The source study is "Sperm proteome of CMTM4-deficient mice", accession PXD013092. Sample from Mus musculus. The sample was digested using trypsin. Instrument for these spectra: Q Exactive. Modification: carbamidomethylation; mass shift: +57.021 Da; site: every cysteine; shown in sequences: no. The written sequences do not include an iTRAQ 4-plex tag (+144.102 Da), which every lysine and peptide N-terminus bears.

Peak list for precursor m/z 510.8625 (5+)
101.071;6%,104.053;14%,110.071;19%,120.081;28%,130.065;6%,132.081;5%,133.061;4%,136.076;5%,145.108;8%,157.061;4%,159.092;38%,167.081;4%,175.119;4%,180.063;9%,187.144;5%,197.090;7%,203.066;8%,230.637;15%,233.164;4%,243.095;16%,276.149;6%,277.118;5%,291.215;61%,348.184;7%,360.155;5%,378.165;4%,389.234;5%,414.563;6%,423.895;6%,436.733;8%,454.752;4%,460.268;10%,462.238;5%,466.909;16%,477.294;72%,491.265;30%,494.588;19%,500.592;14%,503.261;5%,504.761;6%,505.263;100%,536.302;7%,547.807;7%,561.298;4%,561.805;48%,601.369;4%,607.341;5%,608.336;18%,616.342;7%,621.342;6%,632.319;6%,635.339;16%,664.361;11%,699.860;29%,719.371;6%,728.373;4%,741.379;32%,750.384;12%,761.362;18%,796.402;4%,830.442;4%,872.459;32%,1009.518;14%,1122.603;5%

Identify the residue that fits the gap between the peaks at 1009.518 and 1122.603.
Spacing 113.085 -> leucine or isoleucine (L/I), residue mass 113.084.

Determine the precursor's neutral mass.
2549.276 Da, calculated as (m/z − 1.00728) × 5.

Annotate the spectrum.
ion	m/z
y1+ +K	291.215
y2+ +W	477.294
y3+ +M	608.336
b6+	872.459
b6++	436.733
b7+ +H	1009.518
b7++	505.263
b8+ +L	1122.603
b8++	561.805
b9++ +F	635.339
b9+++	423.895
b10++ +E	699.860
b10+++	466.909
b11++ +T	750.384
b11+++	500.592
y2-NH3+	460.268
y2-NH3++	230.637
y4-NH3+	719.371
b11-H2O++	741.379
int(SD)	203.066
int(FE)	277.118
int(FET-H2O)	360.155
int(FET)	378.165
Q immonium	101.071
M immonium	104.053
H immonium	110.071
F immonium	120.081
W immonium	159.092
cleaved tag	145.108

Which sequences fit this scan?
LREEAEHLFETLSDQMWK - very high, 99%

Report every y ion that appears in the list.
y1, y2 and y3.

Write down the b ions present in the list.
b6, b7, b8, b9, b10 and b11.